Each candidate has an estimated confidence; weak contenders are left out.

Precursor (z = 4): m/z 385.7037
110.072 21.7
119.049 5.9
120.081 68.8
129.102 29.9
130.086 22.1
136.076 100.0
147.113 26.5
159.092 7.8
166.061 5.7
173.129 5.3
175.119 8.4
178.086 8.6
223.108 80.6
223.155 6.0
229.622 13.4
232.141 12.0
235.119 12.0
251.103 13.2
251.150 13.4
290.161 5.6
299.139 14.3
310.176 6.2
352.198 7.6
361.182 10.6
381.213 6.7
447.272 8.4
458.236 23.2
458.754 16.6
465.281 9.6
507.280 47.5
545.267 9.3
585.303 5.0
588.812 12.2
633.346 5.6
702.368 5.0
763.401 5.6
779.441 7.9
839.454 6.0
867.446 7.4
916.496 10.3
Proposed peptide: LSYYPHRLESFK (confidence 99%)
Calculated monoisotopic mass: 1538.7882 Da | Precursor error: -1.6 ppm | Explained intensity: 70% | Backbone bonds with an ion: 6 of 11 | Species: Dicentrarchus labrax | Neutral mass: 1538.786 Da
Assigned peaks:
m/z 110.072: imm. H
m/z 120.081: imm. F
m/z 129.102: y(1)-H2O
m/z 130.086: y(1)-NH3
m/z 136.076: imm. Y
m/z 147.113: y(1)
m/z 173.129: a(2)
m/z 223.108: internal SY-CO
m/z 235.119: internal PH
m/z 251.103: internal SY
m/z 381.213: y(3)
m/z 458.754: y(7)^2
m/z 507.280: y(8)^2
m/z 588.812: y(9)^2
m/z 633.346: internal PHRLE
m/z 779.441: y(6)
m/z 916.496: y(7)

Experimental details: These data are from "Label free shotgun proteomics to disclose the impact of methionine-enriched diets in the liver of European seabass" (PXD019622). Organism: Dicentrarchus labrax. The sample: material: liver; time: 85 days of feeding. Digestion of the proteins employed trypsin. The peptides were measured on Q Exactive.